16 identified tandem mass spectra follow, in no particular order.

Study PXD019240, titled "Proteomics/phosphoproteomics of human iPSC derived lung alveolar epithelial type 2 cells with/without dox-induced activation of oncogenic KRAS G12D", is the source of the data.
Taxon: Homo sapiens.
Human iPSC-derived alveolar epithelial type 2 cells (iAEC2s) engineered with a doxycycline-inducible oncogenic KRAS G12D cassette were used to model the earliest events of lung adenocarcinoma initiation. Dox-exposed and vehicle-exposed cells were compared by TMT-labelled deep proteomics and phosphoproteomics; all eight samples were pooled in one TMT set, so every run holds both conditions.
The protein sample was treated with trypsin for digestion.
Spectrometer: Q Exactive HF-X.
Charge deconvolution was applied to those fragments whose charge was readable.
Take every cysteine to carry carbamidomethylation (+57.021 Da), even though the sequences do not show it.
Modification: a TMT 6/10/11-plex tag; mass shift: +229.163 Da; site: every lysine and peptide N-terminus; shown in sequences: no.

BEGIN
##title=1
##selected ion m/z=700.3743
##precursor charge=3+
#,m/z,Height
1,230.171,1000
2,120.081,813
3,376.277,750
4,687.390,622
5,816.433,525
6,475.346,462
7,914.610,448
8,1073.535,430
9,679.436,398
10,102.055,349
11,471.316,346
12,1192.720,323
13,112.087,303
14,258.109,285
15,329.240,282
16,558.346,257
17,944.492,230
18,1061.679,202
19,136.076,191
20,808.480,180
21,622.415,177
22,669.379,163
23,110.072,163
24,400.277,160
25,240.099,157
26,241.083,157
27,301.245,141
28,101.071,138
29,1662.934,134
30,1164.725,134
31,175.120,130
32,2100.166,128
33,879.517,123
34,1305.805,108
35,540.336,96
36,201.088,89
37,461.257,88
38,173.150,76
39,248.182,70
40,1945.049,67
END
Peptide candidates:
1. VAASEEQEFAEGFVK, 0.99
Elemental formula: C89[13C]8H149N19[15N]2O30 | Cleavages seen: 14 of 14 | Protein match: Transcription factor JunD (JUND, P17535)
Identified fragments:
| m/z | ion |
|---|---|
| 376.277 | y1 +K |
| 475.346 | y2 +V |
| 622.415 | y3 +F |
| 679.436 | y4 +G |
| 808.480 | y5 +E |
| 879.517 | y6 +A |
| 329.240 | b1 +V |
| 400.277 | b2 +A |
| 471.316 | b3 +A |
| 558.346 | b4 +S |
| 687.390 | b5 +E |
| 816.433 | b6 +E |
| 944.492 | b7 +Q |
| 1073.535 | b8 +E |
| 540.336 | b4-H2O |
| 669.379 | b5-H2O |
| 301.245 | a1 |
| 201.088 | internal AE |
| 240.099 | internal EQ-H2O |
| 258.109 | internal EQ |
| 101.071 | Imm-Q |
| 102.055 | Imm-E |
| 120.081 | Imm-F |
| 230.171 | cleaved tag |

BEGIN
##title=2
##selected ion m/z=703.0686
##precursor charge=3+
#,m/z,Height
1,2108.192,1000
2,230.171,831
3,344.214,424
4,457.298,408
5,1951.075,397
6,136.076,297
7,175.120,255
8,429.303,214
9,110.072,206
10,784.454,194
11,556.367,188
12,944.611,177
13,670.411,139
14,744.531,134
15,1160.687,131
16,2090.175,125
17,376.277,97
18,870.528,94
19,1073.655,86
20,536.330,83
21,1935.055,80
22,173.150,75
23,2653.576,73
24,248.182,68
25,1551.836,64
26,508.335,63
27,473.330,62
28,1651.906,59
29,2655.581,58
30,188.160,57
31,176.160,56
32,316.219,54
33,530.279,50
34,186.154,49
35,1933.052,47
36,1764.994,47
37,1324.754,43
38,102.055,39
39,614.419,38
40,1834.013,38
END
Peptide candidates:
1. NIVNNYSEAEIKVR, 0.99
Elemental formula: C87[13C]8H157N23[15N]2O28 | Cleavages seen: 11 of 13 | Protein match: Epsin-2 (EPN2, O95208)
Identified fragments:
| m/z | ion |
|---|---|
| 175.120 | y1 +R |
| 744.531 | y4 +IKV |
| 944.611 | y6 +AE |
| 1073.655 | y7 +E |
| 1160.687 | y8 +S |
| 1551.836 | y11 +NNY |
| 344.214 | b1 +N |
| 457.298 | b2 +I |
| 556.367 | b3 +V |
| 670.411 | b4 +N |
| 784.454 | b5 +N |
| 1834.013 | b12 |
| 614.419 | y3-NH3 |
| 316.219 | a1 |
| 429.303 | a2 |
| 102.055 | Imm-E |
| 136.076 | Imm-Y |
| 230.171 | cleaved tag |

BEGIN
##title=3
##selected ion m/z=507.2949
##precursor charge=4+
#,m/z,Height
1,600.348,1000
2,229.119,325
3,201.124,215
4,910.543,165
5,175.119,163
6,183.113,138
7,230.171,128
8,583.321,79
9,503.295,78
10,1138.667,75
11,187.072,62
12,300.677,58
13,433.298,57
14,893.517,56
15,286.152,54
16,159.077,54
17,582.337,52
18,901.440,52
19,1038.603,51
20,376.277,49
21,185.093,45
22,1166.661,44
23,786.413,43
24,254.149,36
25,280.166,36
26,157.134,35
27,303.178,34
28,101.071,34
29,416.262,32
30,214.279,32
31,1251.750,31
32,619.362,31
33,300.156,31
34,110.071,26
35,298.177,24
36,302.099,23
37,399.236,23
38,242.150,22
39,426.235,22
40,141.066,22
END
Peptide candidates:
1. VGRRPDQQLQGEGK, 0.90
Elemental formula: C80[13C]8H150N26[15N]2O26 | Cleavages seen: 6 of 13 | Protein match: SERPINE1 mRNA-binding protein 1 (SERBP1, Q8NC51)
Identified fragments:
| m/z | ion |
|---|---|
| 376.277 | y1 +K |
| 433.298 | y2 +G |
| 619.362 | y4 +GE |
| 910.543 | b6 |
| 1038.603 | b7 +Q |
| 1166.661 | b8 +Q |
| 893.517 | b6-NH3 |
| 1138.667 | a8 |
| 101.071 | Imm-Q |
| 230.171 | cleaved tag |

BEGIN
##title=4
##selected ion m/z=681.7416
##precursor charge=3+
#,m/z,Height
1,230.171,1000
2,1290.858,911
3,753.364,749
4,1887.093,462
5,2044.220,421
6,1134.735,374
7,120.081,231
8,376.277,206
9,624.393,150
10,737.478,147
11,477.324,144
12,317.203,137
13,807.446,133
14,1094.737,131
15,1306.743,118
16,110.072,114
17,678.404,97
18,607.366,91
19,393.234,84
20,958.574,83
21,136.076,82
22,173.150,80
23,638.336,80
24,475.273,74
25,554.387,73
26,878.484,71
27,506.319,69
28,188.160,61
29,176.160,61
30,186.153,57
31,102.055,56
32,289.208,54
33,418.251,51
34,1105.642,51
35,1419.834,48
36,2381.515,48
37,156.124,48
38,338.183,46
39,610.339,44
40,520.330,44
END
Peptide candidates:
1. STGYDPVKLFTK, 0.99
Elemental formula: C87[13C]12H158N17[15N]3O25 | Cleavages seen: 10 of 11 | Protein match: SUMO-activating enzyme subunit 2 (UBA2, Q9UBT2)
Identified fragments:
| m/z | ion |
|---|---|
| 376.277 | y1 +K |
| 477.324 | y2 +T |
| 624.393 | y3 +F |
| 737.478 | y4 +L |
| 1094.737 | y5 +K |
| 1290.858 | y7 +PV |
| 317.203 | b1 +S |
| 418.251 | b2 +T |
| 475.273 | b3 +G |
| 638.336 | b4 +Y |
| 753.364 | b5 +D |
| 1306.743 | b8 +PVK |
| 1419.834 | b9 +L |
| 607.366 | y3-NH3 |
| 289.208 | a1 |
| 610.339 | a4 |
| 554.387 | internal PVK |
| 120.081 | Imm-F |
| 136.076 | Imm-Y |
| 230.171 | cleaved tag |

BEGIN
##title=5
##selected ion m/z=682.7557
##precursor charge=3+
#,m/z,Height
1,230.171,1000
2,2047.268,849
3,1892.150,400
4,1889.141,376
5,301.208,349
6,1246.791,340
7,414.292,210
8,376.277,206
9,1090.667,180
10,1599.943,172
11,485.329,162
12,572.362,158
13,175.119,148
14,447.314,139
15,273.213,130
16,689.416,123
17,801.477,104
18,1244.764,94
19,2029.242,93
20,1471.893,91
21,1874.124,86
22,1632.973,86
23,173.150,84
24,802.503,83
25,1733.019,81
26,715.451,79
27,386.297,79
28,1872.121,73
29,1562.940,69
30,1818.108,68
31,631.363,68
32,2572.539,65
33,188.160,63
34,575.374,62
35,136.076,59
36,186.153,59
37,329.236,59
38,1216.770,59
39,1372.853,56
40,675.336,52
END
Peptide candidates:
1. ALASIDSKLNQAK, 0.99
Elemental formula: C82[13C]12H163N20[15N]3O26 | Cleavages seen: 10 of 12 | Protein match: Vinculin (VCL, P18206)
Identified fragments:
| m/z | ion |
|---|---|
| 376.277 | y1 +K |
| 447.314 | y2 +A |
| 575.374 | y3 +Q |
| 689.416 | y4 +N |
| 802.503 | y5 +L |
| 1246.791 | y7 +SK |
| 1632.973 | y11 |
| 301.208 | b1 +A |
| 414.292 | b2 +L |
| 485.329 | b3 +A |
| 572.362 | b4 +S |
| 1244.764 | b8 |
| 1471.893 | b10 +LN |
| 1599.943 | b11 +Q |
| 273.213 | a1 |
| 386.297 | a2 |
| 1216.770 | a8 |
| 230.171 | cleaved tag |

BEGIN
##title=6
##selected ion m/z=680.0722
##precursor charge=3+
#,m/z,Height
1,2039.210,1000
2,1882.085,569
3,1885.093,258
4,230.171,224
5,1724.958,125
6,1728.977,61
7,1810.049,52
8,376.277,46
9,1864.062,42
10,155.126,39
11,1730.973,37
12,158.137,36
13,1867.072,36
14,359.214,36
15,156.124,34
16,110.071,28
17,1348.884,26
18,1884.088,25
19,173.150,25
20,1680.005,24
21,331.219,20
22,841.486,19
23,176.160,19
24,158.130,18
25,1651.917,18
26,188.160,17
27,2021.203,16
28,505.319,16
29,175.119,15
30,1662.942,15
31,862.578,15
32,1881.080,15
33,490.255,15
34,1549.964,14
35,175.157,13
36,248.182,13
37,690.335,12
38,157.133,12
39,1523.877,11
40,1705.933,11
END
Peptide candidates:
1. EMAEKEKEK, 0.90
Elemental formula: C78[13C]16H160N16[15N]4O26S | Cleavages seen: 6 of 8 | Protein match: Moesin (MSN, P26038)
Identified fragments:
| m/z | ion |
|---|---|
| 376.277 | y1 +K |
| 505.319 | y2 +E |
| 862.578 | y3 +K |
| 1348.884 | y5 +KE |
| 1680.005 | y8 +MAE |
| 359.214 | b1 +E |
| 490.255 | b2 +M |
| 690.335 | b4 +AE |
| 1662.942 | b8 |
| 331.219 | a1 |
| 230.171 | cleaved tag |

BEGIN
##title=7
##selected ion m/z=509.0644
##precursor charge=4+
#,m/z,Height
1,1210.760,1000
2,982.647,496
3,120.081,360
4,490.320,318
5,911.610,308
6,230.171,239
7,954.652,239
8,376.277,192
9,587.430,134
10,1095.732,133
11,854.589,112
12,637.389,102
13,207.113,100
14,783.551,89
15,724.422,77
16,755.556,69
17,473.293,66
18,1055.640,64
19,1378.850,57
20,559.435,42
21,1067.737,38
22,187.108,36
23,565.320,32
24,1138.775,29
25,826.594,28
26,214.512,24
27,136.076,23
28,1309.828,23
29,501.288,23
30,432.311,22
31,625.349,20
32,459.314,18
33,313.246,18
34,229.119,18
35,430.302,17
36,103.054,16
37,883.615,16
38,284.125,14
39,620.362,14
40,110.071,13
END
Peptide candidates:
1. KPVAGALDVSFNK, 0.99
Elemental formula: C85[13C]12H160N19[15N]3O24 | Cleavages seen: 11 of 12 | Protein match: COP9 signalosome complex subunit 8 (COPS8, Q99627)
Identified fragments:
| m/z | ion |
|---|---|
| 376.277 | y1 +K |
| 490.320 | y2 +N |
| 637.389 | y3 +F |
| 724.422 | y4 +S |
| 587.430 | b1 +K |
| 783.551 | b3 +PV |
| 854.589 | b4 +A |
| 911.610 | b5 +G |
| 982.647 | b6 +A |
| 1095.732 | b7 +L |
| 1210.760 | b8 +D |
| 1309.828 | b9 +V |
| 473.293 | y2-NH3 |
| 620.362 | y3-NH3 |
| 1378.850 | b10-H2O |
| 559.435 | a1 |
| 755.556 | a3 |
| 826.594 | a4 |
| 883.615 | a5 |
| 954.652 | a6 |
| 1067.737 | a7 |
| 187.108 | internal VS |
| 229.119 | internal LD |
| 120.081 | Imm-F |
| 230.171 | cleaved tag |

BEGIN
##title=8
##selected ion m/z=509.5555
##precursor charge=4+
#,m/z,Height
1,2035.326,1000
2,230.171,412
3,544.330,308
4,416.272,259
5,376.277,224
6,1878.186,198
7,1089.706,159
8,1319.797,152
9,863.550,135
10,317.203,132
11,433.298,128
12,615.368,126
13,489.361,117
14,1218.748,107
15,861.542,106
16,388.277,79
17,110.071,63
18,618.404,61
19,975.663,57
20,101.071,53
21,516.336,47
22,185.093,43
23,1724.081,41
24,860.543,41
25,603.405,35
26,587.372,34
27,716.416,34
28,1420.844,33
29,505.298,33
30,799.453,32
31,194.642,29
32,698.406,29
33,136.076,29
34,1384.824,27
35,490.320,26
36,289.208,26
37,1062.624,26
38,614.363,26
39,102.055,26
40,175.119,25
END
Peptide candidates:
1. SVQATTENKELK, 0.99
Elemental formula: C80[13C]12H158N19[15N]3O28 | Cleavages seen: 11 of 11 | Protein match: Delta(3,5)-Delta(2,4)-dienoyl-CoA isomerase, mitochondrial (ECH1, Q13011)
Identified fragments:
| m/z | ion |
|---|---|
| 376.277 | y1 +K |
| 489.361 | y2 +L |
| 618.404 | y3 +E |
| 975.663 | y4 +K |
| 1089.706 | y5 +N |
| 1218.748 | y6 +E |
| 1319.797 | y7 +T |
| 1420.844 | y8 +T |
| 317.203 | b1 +S |
| 416.272 | b2 +V |
| 544.330 | b3 +Q |
| 615.368 | b4 +A |
| 716.416 | b5 +T |
| 698.406 | b5-H2O |
| 799.453 | b6-H2O |
| 289.208 | a1 |
| 388.277 | a2 |
| 516.336 | a3 |
| 587.372 | a4 |
| 505.298 | prec-NH3++++ |
| 101.071 | Imm-Q |
| 102.055 | Imm-E |
| 230.171 | cleaved tag |

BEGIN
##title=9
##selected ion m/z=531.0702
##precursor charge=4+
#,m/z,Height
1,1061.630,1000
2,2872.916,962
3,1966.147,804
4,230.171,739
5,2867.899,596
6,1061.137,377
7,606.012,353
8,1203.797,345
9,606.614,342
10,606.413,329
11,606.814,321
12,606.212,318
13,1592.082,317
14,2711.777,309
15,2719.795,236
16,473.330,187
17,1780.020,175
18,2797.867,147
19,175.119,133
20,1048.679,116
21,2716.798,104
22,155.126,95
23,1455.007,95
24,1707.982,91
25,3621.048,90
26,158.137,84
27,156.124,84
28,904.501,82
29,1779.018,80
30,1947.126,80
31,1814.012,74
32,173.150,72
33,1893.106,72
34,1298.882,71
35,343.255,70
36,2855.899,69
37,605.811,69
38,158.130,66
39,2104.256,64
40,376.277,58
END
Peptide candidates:
1. LAGTSGSDKGLSGKR, 0.90
Elemental formula: C82[13C]12H164N23[15N]3O28 | Cleavages seen: 4 of 14 | Protein match: Thymocyte nuclear protein 1 (THYN1, Q9P016)
Identified fragments:
| m/z | ion |
|---|---|
| 175.119 | y1 +R |
| 1203.797 | y7 |
| 1707.982 | y13 |
| 1779.018 | y14 +A |
| 343.255 | b1 +L |
| 1061.137 | prec++ |
| 230.171 | cleaved tag |

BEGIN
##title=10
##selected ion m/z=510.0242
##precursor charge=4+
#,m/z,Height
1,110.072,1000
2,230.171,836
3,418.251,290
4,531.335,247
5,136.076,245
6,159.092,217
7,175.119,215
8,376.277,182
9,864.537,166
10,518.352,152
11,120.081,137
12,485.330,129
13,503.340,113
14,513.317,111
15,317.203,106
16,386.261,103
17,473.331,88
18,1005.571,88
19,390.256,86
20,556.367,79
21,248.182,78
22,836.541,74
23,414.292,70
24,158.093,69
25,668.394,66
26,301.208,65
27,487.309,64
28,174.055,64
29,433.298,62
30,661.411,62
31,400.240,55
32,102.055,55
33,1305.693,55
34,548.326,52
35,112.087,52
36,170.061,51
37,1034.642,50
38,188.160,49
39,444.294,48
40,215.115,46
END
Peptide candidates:
1. STLHNWM[+15.9949]NEFKR, 0.85
2. none of these, 0.15
Elemental formula: C85[13C]8H143N23[15N]2O24S | Cleavages seen: 5 of 11 | Protein match: SWI/SNF-related matrix-associated actin-dependent regulator of chromatin subfamily A member 1 (SMARCA1, P28370)
Identified fragments:
| m/z | ion |
|---|---|
| 175.119 | y1 +R |
| 317.203 | b1 +S |
| 418.251 | b2 +T |
| 531.335 | b3 +L |
| 668.394 | b4 +H |
| 158.093 | y1-NH3 |
| 1005.571 | y6-CH4SO |
| 1305.693 | y8-CH4SO |
| 400.240 | b2-H2O |
| 390.256 | a2 |
| 503.340 | a3 |
| 102.055 | Imm-E |
| 110.072 | Imm-H |
| 112.087 | Imm-R-NH3 |
| 120.081 | Imm-F |
| 159.092 | Imm-W |
| 230.171 | cleaved tag |

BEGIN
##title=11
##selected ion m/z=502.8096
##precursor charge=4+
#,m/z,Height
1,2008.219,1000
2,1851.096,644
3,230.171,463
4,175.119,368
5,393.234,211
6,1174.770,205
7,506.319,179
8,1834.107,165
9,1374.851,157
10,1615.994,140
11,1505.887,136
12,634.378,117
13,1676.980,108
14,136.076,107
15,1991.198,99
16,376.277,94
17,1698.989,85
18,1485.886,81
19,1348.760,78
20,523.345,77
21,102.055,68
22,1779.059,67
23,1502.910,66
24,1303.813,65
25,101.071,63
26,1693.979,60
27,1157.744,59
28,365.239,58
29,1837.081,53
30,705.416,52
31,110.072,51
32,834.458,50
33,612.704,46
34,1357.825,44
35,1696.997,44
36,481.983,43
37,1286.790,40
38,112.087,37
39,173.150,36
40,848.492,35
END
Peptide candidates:
1. YLQAEAVKKDR, 0.99
Elemental formula: C82[13C]12H157N20[15N]3O24 | Cleavages seen: 6 of 10 | Protein match: Sentrin-specific protease 3 (SENP3, Q9H4L4)
Identified fragments:
| m/z | ion |
|---|---|
| 175.119 | y1 +R |
| 1174.770 | y6 |
| 1303.813 | y7 +E |
| 1374.851 | y8 +A |
| 1502.910 | y9 +Q |
| 1615.994 | y10 +L |
| 393.234 | b1 +Y |
| 506.319 | b2 +L |
| 634.378 | b3 +Q |
| 705.416 | b4 +A |
| 834.458 | b5 +E |
| 1834.107 | b10 |
| 1157.744 | y6-NH3 |
| 1286.790 | y7-NH3 |
| 1357.825 | y8-NH3 |
| 1485.886 | y9-NH3 |
| 365.239 | a1 |
| 2008.219 | prec |
| 101.071 | Imm-Q |
| 102.055 | Imm-E |
| 112.087 | Imm-R-NH3 |
| 136.076 | Imm-Y |
| 230.171 | cleaved tag |

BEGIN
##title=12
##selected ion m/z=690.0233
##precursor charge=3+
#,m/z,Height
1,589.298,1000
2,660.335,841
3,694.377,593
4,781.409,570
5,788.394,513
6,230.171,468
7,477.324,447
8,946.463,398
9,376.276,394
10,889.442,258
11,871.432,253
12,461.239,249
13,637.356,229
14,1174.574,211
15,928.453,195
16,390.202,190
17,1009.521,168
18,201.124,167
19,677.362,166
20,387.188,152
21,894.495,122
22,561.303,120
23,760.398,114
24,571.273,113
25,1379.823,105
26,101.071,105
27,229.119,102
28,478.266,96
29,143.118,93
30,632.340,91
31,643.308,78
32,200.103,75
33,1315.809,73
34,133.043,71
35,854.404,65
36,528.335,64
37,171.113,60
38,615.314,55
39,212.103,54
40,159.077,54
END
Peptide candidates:
1. CAQAQTGIDLSGCTK, 0.99
Elemental formula: C79[13C]8H148N22[15N]2O29S2 | Cleavages seen: 14 of 14 | Protein match: Cell cycle and apoptosis regulator protein 2 (CCAR2, Q8N163)
Identified fragments:
| m/z | ion |
|---|---|
| 376.276 | y1 +K |
| 477.324 | y2 +T |
| 637.356 | y3 +C |
| 694.377 | y4 +G |
| 781.409 | y5 +S |
| 894.495 | y6 +L |
| 1009.521 | y7 +D |
| 390.202 | b1 +C |
| 461.239 | b2 +A |
| 589.298 | b3 +Q |
| 660.335 | b4 +A |
| 788.394 | b5 +Q |
| 889.442 | b6 +T |
| 946.463 | b7 +G |
| 1174.574 | b9 +ID |
| 643.308 | b4-NH3 |
| 871.432 | b6-H2O |
| 928.453 | b7-H2O |
| 561.303 | a3 |
| 632.340 | a4 |
| 760.398 | a5 |
| 143.118 | internal GI-CO |
| 159.077 | internal TG |
| 171.113 | internal GI |
| 200.103 | internal AQ |
| 201.124 | internal LS |
| 229.119 | internal ID |
| 387.188 | internal TGID |
| 101.071 | Imm-Q |
| 133.043 | Imm-C(cam) |
| 230.171 | cleaved tag |

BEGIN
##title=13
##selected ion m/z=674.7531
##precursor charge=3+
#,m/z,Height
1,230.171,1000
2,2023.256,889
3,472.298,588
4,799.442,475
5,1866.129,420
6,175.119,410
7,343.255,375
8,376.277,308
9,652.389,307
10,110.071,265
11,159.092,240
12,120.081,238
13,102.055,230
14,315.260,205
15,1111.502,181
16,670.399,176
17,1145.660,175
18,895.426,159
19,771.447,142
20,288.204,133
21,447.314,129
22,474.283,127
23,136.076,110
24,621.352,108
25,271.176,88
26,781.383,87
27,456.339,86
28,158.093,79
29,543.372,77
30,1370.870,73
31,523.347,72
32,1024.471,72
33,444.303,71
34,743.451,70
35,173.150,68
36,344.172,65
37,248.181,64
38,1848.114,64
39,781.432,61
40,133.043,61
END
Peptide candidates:
1. LLSLLEKDEFK, 0.99
Elemental formula: C86[13C]12H163N16[15N]3O25 | Cleavages seen: 6 of 10 | Protein match: Sepiapterin reductase (SPR, P35270)
Identified fragments:
| m/z | ion |
|---|---|
| 376.277 | y1 +K |
| 523.347 | y2 +F |
| 652.389 | y3 +E |
| 343.255 | b1 +L |
| 456.339 | b2 +L |
| 543.372 | b3 +S |
| 1370.870 | b8 |
| 315.260 | a1 |
| 102.055 | Imm-E |
| 120.081 | Imm-F |
| 230.171 | cleaved tag |

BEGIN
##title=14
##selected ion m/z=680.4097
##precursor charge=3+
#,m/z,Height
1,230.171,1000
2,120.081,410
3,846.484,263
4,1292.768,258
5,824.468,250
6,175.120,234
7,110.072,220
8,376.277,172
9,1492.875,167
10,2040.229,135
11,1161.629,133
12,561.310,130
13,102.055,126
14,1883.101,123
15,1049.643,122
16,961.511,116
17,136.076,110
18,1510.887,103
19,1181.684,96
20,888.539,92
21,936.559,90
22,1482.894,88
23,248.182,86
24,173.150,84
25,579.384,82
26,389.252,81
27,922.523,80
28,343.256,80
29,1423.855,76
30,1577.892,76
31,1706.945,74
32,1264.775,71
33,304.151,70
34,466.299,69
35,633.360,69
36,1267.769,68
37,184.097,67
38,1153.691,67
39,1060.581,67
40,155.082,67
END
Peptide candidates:
1. LAYKDLEIQMK, 0.90
Elemental formula: C85[13C]12H162N17[15N]3O24S | Cleavages seen: 3 of 10 | Protein match: ADP-ribosylation factor GTPase-activating protein 3 (ARFGAP3, Q9NP61)
Identified fragments:
| m/z | ion |
|---|---|
| 376.277 | y1 +K |
| 343.256 | b1 +L |
| 1049.643 | b5 |
| 102.055 | Imm-E |
| 136.076 | Imm-Y |
| 230.171 | cleaved tag |

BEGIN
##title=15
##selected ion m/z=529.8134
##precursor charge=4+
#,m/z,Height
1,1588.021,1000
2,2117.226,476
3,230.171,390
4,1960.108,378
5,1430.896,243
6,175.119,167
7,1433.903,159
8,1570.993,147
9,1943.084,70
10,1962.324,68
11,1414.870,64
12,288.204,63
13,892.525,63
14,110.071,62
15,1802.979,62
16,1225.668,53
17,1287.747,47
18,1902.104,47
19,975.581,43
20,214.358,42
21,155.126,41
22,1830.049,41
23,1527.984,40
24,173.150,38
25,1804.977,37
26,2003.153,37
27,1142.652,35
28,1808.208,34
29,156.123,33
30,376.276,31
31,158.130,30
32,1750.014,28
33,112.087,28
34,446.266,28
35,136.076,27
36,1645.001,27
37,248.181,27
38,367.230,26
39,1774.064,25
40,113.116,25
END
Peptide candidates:
1. HSSVSKEEKELR, 0.90
Elemental formula: C83[13C]12H161N22[15N]3O28 | Cleavages seen: 3 of 11 | Protein match: Gamma-tubulin complex component 6 (TUBGCP6, Q96RT7)
Identified fragments:
| m/z | ion |
|---|---|
| 175.119 | y1 +R |
| 288.204 | y2 +L |
| 1750.014 | y11 |
| 367.230 | b1 +H |
| 1645.001 | y10-H2O |
| 110.071 | Imm-H |
| 112.087 | Imm-R-NH3 |
| 230.171 | cleaved tag |

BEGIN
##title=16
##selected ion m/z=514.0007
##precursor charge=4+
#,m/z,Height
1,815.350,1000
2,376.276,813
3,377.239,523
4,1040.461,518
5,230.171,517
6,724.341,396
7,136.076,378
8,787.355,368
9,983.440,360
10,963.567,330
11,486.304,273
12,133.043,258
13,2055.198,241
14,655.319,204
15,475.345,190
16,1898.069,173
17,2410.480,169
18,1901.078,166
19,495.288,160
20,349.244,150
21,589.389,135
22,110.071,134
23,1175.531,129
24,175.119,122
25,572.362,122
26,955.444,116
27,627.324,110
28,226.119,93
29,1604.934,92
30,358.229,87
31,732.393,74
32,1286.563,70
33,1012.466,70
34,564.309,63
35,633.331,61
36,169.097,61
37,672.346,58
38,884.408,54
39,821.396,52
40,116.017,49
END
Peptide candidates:
1. QHCCPAGYTCNVK, 0.99
Elemental formula: C80[13C]8H139N23[15N]2O25S3 | Cleavages seen: 9 of 12 | Protein match: Progranulin (GRN, P28799)
Identified fragments:
| m/z | ion |
|---|---|
| 376.276 | y1 +K |
| 475.345 | y2 +V |
| 589.389 | y3 +N |
| 358.229 | b1 +Q |
| 495.288 | b2 +H |
| 655.319 | b3 +C |
| 815.350 | b4 +C |
| 983.440 | b6 +PA |
| 1040.461 | b7 +G |
| 572.362 | y3-NH3 |
| 732.393 | y4-NH3 |
| 1286.563 | b9-H2O |
| 627.324 | a3 |
| 787.355 | a4 |
| 955.444 | a6 |
| 1012.466 | a7 |
| 169.097 | internal PA |
| 226.119 | internal PAG |
| 110.071 | Imm-H |
| 133.043 | Imm-C(cam) |
| 136.076 | Imm-Y |
| 230.171 | cleaved tag |